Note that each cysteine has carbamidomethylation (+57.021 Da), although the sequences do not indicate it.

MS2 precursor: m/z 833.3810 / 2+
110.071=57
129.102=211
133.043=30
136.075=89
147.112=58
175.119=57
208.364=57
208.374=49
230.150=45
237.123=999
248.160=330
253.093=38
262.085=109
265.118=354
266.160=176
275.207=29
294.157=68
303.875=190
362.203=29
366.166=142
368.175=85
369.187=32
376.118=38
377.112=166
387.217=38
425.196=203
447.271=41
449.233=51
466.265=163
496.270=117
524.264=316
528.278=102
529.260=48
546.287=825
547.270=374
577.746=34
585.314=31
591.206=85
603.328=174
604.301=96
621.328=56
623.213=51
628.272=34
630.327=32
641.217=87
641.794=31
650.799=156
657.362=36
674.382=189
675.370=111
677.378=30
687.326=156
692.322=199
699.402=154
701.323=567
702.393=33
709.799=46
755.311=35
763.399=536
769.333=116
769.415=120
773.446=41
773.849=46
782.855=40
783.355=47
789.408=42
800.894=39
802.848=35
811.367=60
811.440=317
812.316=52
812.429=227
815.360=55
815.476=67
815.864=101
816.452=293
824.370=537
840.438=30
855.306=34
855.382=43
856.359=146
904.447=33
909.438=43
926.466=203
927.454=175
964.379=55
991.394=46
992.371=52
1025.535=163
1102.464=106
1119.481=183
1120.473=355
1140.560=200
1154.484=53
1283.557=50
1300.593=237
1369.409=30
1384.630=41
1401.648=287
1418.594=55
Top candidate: TYTCN(deam)VDHKPSNTK (high)
Calculated mass: 1664.7464 Da
Bond coverage: 13 of 13
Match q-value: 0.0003
Observed mass: 1664.747 Da
Peak labels:
ion	m/z
imm(H)	110.071
y1-H2O	129.102
imm(C(cam))	133.043
imm(Y)	136.075
y1	147.112
y2-H2O	230.150
a2	237.123
y2	248.160
internal-DH	253.093
internal-TC	262.085
b2	265.118
internal-HK	266.160
y3	362.203
b3	366.166
internal-TCN(deam)	377.112
y4	449.233
y5-H2O	528.278
y5-NH3	529.260
y5	546.287
b5-H2O	623.213
b5	641.217
y11-H2O++	641.794
y11++	650.799
y6	674.382
y12-H2O++	692.322
y12++	701.323
b12++	709.799
y13-H2O++	773.849
y13++	782.855
y13++ isotope	783.355
y7	811.440
parent-H2O++	824.370
y8-NH3	909.438
y8	926.466
a8	964.379
b8	992.371
y9	1025.535
b9-H2O	1102.464
b9	1120.473
y10	1140.560
y11-NH3	1283.557
y11	1300.593
y12	1401.648
b12	1418.594

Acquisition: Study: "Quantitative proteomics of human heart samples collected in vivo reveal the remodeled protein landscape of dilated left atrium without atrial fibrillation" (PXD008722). In terms of species, the sample is from Homo sapiens. Sample details: material: right atrium biopsy; clinical group: mitral valve regurgitation; fraction: 11. Peptides were generated by digestion with trypsin. MS/MS on Q Exactive, fragmentation by HCD.